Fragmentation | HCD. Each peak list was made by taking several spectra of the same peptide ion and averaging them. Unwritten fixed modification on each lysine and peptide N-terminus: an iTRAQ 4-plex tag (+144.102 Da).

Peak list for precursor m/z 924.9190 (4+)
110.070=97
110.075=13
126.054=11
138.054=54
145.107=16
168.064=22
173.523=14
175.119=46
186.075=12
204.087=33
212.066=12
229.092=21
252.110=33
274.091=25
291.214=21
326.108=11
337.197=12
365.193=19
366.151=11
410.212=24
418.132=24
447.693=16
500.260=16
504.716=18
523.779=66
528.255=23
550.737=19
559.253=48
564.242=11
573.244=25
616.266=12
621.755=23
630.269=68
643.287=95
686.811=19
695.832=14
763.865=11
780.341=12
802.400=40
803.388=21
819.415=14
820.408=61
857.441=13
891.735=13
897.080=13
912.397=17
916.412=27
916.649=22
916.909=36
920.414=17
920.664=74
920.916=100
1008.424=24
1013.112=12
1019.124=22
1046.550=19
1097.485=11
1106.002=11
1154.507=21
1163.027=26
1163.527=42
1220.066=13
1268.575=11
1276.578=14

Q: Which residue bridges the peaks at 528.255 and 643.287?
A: The gap comes to 115.032. The residue that fits is aspartate (D), residue mass 115.027.

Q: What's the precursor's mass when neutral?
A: Mass (neutral) 3695.647 Da, computed as (m/z − 1.00728) × 4.

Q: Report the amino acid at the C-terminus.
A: Arginine, symbol R.

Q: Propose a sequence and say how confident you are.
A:
  GYYDHNNHNINNNNNDIHNNDNIPYNNRR [firm, 99%]

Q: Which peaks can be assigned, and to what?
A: 110.07 [imm. H]; 145.11 [tag ion]; 175.12 [y1]; 229.09 [internal NN]; 252.11 [internal HN]; 337.20 [a2]; 365.19 [b2]; 366.15 [internal HNN]; 410.21 [y6 2+]; 447.69 [b6 2+]; 500.26 [a3]; 504.72 [b7 2+]; 523.78 [y8 2+]; 528.26 [b3]; 564.24 [b8-H2O 2+]; 573.24 [b8 2+]; 621.76 [b9-NH3 2+]; 630.27 [b9 2+]; 643.29 [b4]; 686.81 [b10 2+]; 763.87 [y12 2+]; 780.34 [b5]; 802.40 [y6-NH3]; 819.42 [y6]; 820.41 [y13 2+]; 897.08 [y22 3+]; 920.41 [parent-H2O 4+]; 920.66 [parent-NH3 4+]; 920.92 [parent-NH3 4+ isotope]; 1008.42 [b7]; 1046.55 [y8]; 1097.49 [y18-NH3 2+]; 1106.00 [y18 2+]; 1154.51 [b18 2+]; 1163.03 [y19 2+]; 1163.53 [y19 2+ isotope]; 1276.58 [y21 2+]

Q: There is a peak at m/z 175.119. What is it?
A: Ion: y1. m/z: 175.119. Corresponds to the last residue (R), charge 1+.

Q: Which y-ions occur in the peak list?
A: y1, y6, y8, y12, y13, y18, y19, y21 and y22.